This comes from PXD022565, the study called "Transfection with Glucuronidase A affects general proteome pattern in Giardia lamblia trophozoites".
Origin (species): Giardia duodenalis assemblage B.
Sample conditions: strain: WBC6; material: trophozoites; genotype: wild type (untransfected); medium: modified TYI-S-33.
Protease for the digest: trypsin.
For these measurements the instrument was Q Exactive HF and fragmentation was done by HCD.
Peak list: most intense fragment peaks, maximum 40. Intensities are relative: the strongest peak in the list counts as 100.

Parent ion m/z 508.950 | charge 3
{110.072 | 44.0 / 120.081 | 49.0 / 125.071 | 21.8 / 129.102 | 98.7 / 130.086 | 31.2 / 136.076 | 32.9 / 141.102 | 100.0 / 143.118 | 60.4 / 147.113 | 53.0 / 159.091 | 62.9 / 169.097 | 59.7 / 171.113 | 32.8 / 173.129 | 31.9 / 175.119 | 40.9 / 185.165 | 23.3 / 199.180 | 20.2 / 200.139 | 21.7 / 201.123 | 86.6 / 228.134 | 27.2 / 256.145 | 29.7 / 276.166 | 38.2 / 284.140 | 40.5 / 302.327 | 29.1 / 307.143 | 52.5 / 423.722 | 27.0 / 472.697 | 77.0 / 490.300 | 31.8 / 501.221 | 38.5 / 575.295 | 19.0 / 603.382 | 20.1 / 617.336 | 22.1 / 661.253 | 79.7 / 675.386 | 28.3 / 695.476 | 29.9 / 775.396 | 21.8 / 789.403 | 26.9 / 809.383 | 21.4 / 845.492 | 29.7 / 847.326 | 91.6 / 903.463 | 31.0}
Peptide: DIEHTVNLLNTKK
Conf.: high, 90%
Runners-up: -
Modified residues: none | Monoisotopic mass: 1523.8308 Da | Bond coverage: 5 of 12 | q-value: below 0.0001 | Measured neutral mass: 1523.828 Da | Order not fixed by the main ion series: D1-N7, T11-K12
Fragment annotation: 110.072 (immonium H); 129.102 (y(1)-H2O); 130.086 (y(1)-NH3); 147.113 (y(1)); 201.123 (a(2)); 490.300 (y(4)); 575.295 (b(10)++); 603.382 (y(5)); 809.383 (b(7))